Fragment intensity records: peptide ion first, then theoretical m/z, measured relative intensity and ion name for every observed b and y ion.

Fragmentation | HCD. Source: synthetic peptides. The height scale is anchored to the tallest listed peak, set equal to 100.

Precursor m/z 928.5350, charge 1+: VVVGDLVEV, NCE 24
peak_mz=199.144; intensity=4; ion=b2 / peak_mz=247.129; intensity=2; ion=y2 / peak_mz=298.213; intensity=3; ion=b3 / peak_mz=346.197; intensity=2; ion=y3 / peak_mz=355.234; intensity=1; ion=b4
peak_mz=459.281; intensity=2; ion=y4 / peak_mz=470.261; intensity=15; ion=b5 / peak_mz=574.308; intensity=1; ion=y5 / peak_mz=583.345; intensity=100; ion=b6 / peak_mz=631.330; intensity=7; ion=y6
peak_mz=682.413; intensity=89; ion=b7 / peak_mz=730.398; intensity=20; ion=y7 / peak_mz=811.456; intensity=51; ion=b8

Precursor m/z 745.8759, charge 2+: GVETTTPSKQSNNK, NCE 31
peak_mz=147.113; intensity=9; ion=y1 / peak_mz=157.097; intensity=27; ion=b2 / peak_mz=261.156; intensity=11; ion=y2 / peak_mz=286.140; intensity=20; ion=b3 / peak_mz=387.187; intensity=16; ion=b4
peak_mz=451.738; intensity=11; ion=y8 2+ / peak_mz=462.231; intensity=14; ion=y4 / peak_mz=502.262; intensity=9; ion=y9 2+ / peak_mz=552.786; intensity=9; ion=y10 2+ / peak_mz=603.310; intensity=25; ion=y11 2+
peak_mz=667.831; intensity=34; ion=y12 2+ / peak_mz=718.384; intensity=7; ion=y6 / peak_mz=805.416; intensity=9; ion=y7 / peak_mz=902.469; intensity=100; ion=y8 / peak_mz=1003.517; intensity=34; ion=y9
peak_mz=1104.564; intensity=23; ion=y10 / peak_mz=1205.612; intensity=11; ion=y11

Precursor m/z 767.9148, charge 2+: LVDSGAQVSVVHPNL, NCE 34
peak_mz=132.102; intensity=2; ion=y1 / peak_mz=213.160; intensity=69; ion=b2 / peak_mz=246.145; intensity=12; ion=y2 / peak_mz=328.187; intensity=43; ion=b3 / peak_mz=343.198; intensity=100; ion=y3
peak_mz=415.219; intensity=10; ion=b4 / peak_mz=472.240; intensity=3; ion=b5 / peak_mz=480.257; intensity=78; ion=y4 / peak_mz=543.277; intensity=13; ion=b6 / peak_mz=579.325; intensity=30; ion=y5
peak_mz=671.336; intensity=9; ion=b7 / peak_mz=678.393; intensity=21; ion=y6 / peak_mz=765.425; intensity=82; ion=y7 / peak_mz=770.404; intensity=3; ion=b8 / peak_mz=864.494; intensity=41; ion=y8
peak_mz=992.552; intensity=23; ion=y9 / peak_mz=1063.589; intensity=15; ion=y10 / peak_mz=1120.611; intensity=24; ion=y11 / peak_mz=1207.643; intensity=20; ion=y12 / peak_mz=1322.670; intensity=38; ion=y13
peak_mz=1421.738; intensity=2; ion=y14

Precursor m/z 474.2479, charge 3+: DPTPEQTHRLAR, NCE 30
peak_mz=175.119; intensity=3; ion=y1 / peak_mz=213.087; intensity=7; ion=b2 / peak_mz=314.135; intensity=7; ion=b3 / peak_mz=377.228; intensity=2; ion=y6 2+ / peak_mz=441.257; intensity=9; ion=y7 2+
peak_mz=505.778; intensity=9; ion=y8 2+ / peak_mz=554.305; intensity=100; ion=y9 2+ / peak_mz=604.828; intensity=20; ion=y10 2+ / peak_mz=653.355; intensity=1; ion=y11 2+

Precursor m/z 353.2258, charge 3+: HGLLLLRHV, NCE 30
peak_mz=118.086; intensity=28; ion=y1 / peak_mz=195.088; intensity=59; ion=b2 / peak_mz=255.145; intensity=18; ion=y2 / peak_mz=262.669; intensity=6; ion=y4 2+ / peak_mz=308.172; intensity=100; ion=b3
peak_mz=319.211; intensity=10; ion=y5 2+ / peak_mz=375.753; intensity=4; ion=y6 2+ / peak_mz=402.266; intensity=49; ion=b7 2+ / peak_mz=411.246; intensity=29; ion=y3 / peak_mz=421.256; intensity=87; ion=b4
peak_mz=470.796; intensity=16; ion=b8 2+ / peak_mz=524.330; intensity=92; ion=y4 / peak_mz=534.340; intensity=15; ion=b5 / peak_mz=637.414; intensity=47; ion=y5 / peak_mz=647.424; intensity=5; ion=b6
peak_mz=750.498; intensity=16; ion=y6 / peak_mz=803.525; intensity=13; ion=b7

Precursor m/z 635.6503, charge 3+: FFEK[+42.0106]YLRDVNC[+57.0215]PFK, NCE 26
peak_mz=147.113; intensity=3; ion=y1 / peak_mz=295.144; intensity=13; ion=b2 / peak_mz=391.234; intensity=5; ion=y3 / peak_mz=424.187; intensity=2; ion=b3 / peak_mz=518.256; intensity=4; ion=y8 2+
peak_mz=574.798; intensity=4; ion=y9 2+ / peak_mz=656.329; intensity=10; ion=y10 2+ / peak_mz=665.308; intensity=3; ion=y5 / peak_mz=741.382; intensity=24; ion=y11 2+ / peak_mz=805.903; intensity=100; ion=y12 2+
peak_mz=879.438; intensity=43; ion=y13 2+

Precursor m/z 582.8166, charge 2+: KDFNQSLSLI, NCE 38
peak_mz=132.102; intensity=100; ion=y1 / peak_mz=244.129; intensity=16; ion=b2 / peak_mz=245.186; intensity=58; ion=y2 / peak_mz=317.153; intensity=11; ion=b5 2+ / peak_mz=360.669; intensity=11; ion=b6 2+
peak_mz=391.198; intensity=16; ion=b3 / peak_mz=460.727; intensity=7; ion=b8 2+ / peak_mz=505.241; intensity=18; ion=b4 / peak_mz=633.299; intensity=32; ion=b5 / peak_mz=720.331; intensity=46; ion=b6
peak_mz=833.415; intensity=19; ion=b7 / peak_mz=920.447; intensity=29; ion=b8 / peak_mz=1033.531; intensity=7; ion=b9

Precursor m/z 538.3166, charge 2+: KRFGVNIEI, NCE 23
peak_mz=132.102; intensity=6; ion=y1 / peak_mz=261.145; intensity=7; ion=y2 / peak_mz=285.203; intensity=2; ion=b2 / peak_mz=351.706; intensity=2; ion=b6 2+ / peak_mz=374.229; intensity=1; ion=y3
peak_mz=408.248; intensity=20; ion=b7 2+ / peak_mz=472.769; intensity=100; ion=b8 2+ / peak_mz=588.362; intensity=5; ion=b5 / peak_mz=702.405; intensity=8; ion=b6 / peak_mz=791.430; intensity=1; ion=y7
peak_mz=815.489; intensity=23; ion=b7 / peak_mz=944.531; intensity=10; ion=b8 / peak_mz=947.531; intensity=3; ion=y8

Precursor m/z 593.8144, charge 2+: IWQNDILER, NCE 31
peak_mz=175.119; intensity=8; ion=y1 / peak_mz=300.171; intensity=25; ion=b2 / peak_mz=304.162; intensity=6; ion=y2 / peak_mz=417.246; intensity=12; ion=y3 / peak_mz=428.229; intensity=3; ion=b3
peak_mz=444.233; intensity=1; ion=y7 2+ / peak_mz=530.330; intensity=15; ion=y4 / peak_mz=537.272; intensity=8; ion=y8 2+ / peak_mz=645.357; intensity=9; ion=y5 / peak_mz=657.299; intensity=1; ion=b5
peak_mz=759.400; intensity=47; ion=y6 / peak_mz=887.458; intensity=100; ion=y7 / peak_mz=1073.537; intensity=15; ion=y8

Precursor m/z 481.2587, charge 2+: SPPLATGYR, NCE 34
peak_mz=175.119; intensity=4; ion=y1 / peak_mz=185.092; intensity=18; ion=b2 / peak_mz=282.145; intensity=4; ion=b3 / peak_mz=389.216; intensity=10; ion=y7 2+ / peak_mz=395.204; intensity=2; ion=y3
peak_mz=437.743; intensity=19; ion=y8 2+ / peak_mz=496.251; intensity=6; ion=y4 / peak_mz=567.289; intensity=20; ion=y5 / peak_mz=680.373; intensity=15; ion=y6 / peak_mz=777.425; intensity=100; ion=y7

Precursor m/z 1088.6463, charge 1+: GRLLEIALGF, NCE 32
peak_mz=214.130; intensity=19; ion=b2 / peak_mz=223.108; intensity=5; ion=y2 / peak_mz=327.214; intensity=11; ion=b3 / peak_mz=336.192; intensity=12; ion=y3 / peak_mz=440.298; intensity=14; ion=b4
peak_mz=569.341; intensity=100; ion=b5 / peak_mz=682.425; intensity=23; ion=b6 / peak_mz=753.462; intensity=34; ion=b7 / peak_mz=866.546; intensity=37; ion=b8 / peak_mz=923.567; intensity=23; ion=b9

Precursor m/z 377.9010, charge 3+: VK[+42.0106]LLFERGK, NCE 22
peak_mz=180.621; intensity=2; ion=y3 2+ / peak_mz=270.181; intensity=26; ion=b2 / peak_mz=318.677; intensity=11; ion=y5 2+ / peak_mz=360.235; intensity=3; ion=y3 / peak_mz=375.219; intensity=20; ion=y6 2+
peak_mz=383.265; intensity=12; ion=b3 / peak_mz=431.761; intensity=100; ion=y7 2+ / peak_mz=489.278; intensity=10; ion=y4 / peak_mz=493.295; intensity=1; ion=b8 2+ / peak_mz=496.349; intensity=6; ion=b4
peak_mz=516.814; intensity=95; ion=y8 2+ / peak_mz=636.346; intensity=22; ion=y5 / peak_mz=749.430; intensity=10; ion=y6 / peak_mz=862.515; intensity=1; ion=y7

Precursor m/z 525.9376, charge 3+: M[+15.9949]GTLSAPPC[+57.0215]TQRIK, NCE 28
peak_mz=147.113; intensity=3; ion=y1 / peak_mz=205.064; intensity=29; ion=b2 / peak_mz=306.112; intensity=10; ion=b3 / peak_mz=323.206; intensity=1; ion=y5 2+ / peak_mz=416.298; intensity=1; ion=y3
peak_mz=451.747; intensity=5; ion=y7 2+ / peak_mz=500.274; intensity=100; ion=y8 2+ / peak_mz=506.228; intensity=1; ion=b5 / peak_mz=535.792; intensity=20; ion=y9 2+ / peak_mz=544.357; intensity=3; ion=y4
peak_mz=577.265; intensity=2; ion=b6 / peak_mz=579.308; intensity=43; ion=y10 2+ / peak_mz=635.850; intensity=37; ion=y11 2+ / peak_mz=645.404; intensity=6; ion=y5 / peak_mz=686.374; intensity=14; ion=y12 2+
peak_mz=714.885; intensity=12; ion=y13 2+ / peak_mz=805.435; intensity=4; ion=y6 / peak_mz=902.488; intensity=13; ion=y7 / peak_mz=999.540; intensity=8; ion=y8

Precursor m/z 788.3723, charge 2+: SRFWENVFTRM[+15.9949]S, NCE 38
peak_mz=244.140; intensity=7; ion=b2 / peak_mz=253.085; intensity=1; ion=y2 / peak_mz=391.209; intensity=2; ion=b3 / peak_mz=577.288; intensity=2; ion=b4 / peak_mz=662.333; intensity=10; ion=b10 2+
peak_mz=706.331; intensity=7; ion=b5 / peak_mz=744.856; intensity=1; ion=y11 2+ / peak_mz=756.371; intensity=100; ion=y6 / peak_mz=820.374; intensity=9; ion=b6 / peak_mz=919.442; intensity=8; ion=b7
peak_mz=1066.510; intensity=5; ion=b8 / peak_mz=1167.558; intensity=2; ion=b9